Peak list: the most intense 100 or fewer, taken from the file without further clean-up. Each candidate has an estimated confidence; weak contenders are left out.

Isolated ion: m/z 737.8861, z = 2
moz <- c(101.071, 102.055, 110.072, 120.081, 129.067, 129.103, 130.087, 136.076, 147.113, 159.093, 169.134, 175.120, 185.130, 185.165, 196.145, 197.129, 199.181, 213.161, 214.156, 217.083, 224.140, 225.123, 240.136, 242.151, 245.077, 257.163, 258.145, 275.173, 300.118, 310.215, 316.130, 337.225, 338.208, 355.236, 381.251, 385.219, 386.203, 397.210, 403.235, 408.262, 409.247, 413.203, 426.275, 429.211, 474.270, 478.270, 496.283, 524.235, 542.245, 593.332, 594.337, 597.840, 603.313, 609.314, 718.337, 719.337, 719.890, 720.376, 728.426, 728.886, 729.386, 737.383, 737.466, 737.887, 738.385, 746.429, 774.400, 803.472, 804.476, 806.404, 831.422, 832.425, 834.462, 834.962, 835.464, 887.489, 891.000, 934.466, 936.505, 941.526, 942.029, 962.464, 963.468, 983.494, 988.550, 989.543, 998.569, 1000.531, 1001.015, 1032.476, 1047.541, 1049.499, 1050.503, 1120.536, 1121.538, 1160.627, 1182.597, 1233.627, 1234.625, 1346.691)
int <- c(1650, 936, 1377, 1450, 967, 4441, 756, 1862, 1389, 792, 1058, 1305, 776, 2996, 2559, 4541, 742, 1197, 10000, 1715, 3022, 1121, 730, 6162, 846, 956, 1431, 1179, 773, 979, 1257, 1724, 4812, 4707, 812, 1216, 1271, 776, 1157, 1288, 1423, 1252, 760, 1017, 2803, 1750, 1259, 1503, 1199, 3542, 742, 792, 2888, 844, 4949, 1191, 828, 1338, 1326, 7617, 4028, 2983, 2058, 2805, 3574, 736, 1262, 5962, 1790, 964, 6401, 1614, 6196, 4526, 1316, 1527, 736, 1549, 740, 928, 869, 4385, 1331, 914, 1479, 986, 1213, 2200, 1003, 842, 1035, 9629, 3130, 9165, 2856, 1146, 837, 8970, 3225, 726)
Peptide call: QLLASMLDEAQQK 99%
Formula: C62H107N17O22S | Monoisotopic mass: 1473.7497 Da | Precursor error: +5.4 ppm | Intensity explained: 62% | Bond coverage: 12 of 12 | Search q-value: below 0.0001
Peak identities:
101.071: a1
102.055: imm(E)
129.103: y1-H2O
130.087: y1-NH3
147.113: y1
185.130: int. LA
214.156: a2
217.083: int. DE-CO
224.140: b2-H2O
225.123: b2-NH3
242.151: b2
245.077: int. DE
257.163: y2-H2O
258.145: y2-NH3
275.173: y2
337.225: b3-H2O
338.208: b3-NH3
355.236: b3
385.219: y3-H2O
386.203: y3-NH3
403.235: y3
408.262: b4-H2O
409.247: b4-NH3
426.275: b4
474.270: y4
496.283: b5-NH3
603.313: y5
718.337: y6
719.337: y6 M+1
728.886: p-H2O 2+
729.386: p-H2O 2+ M+1
737.887: p 2+
738.385: p 2+ M+1
831.422: y7
832.425: y7 M+1
962.464: y8
963.468: y8 M+1
983.494: b9-H2O
1032.476: y9-NH3
1049.499: y9
1050.503: y9 M+1
1120.536: y10
1121.538: y10 M+1
1182.597: b11-H2O
1233.627: y11
1234.625: y11 M+1
1346.691: y12

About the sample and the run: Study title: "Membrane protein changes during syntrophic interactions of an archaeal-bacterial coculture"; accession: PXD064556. The study's record names Nitratidesulfovibrio vulgaris str. Hildenborough and Methanococcus maripaludis S2. Protein cleavage by trypsin. Spectra were acquired by HCD fragmentation; the instrument was Orbitrap Exploris 480.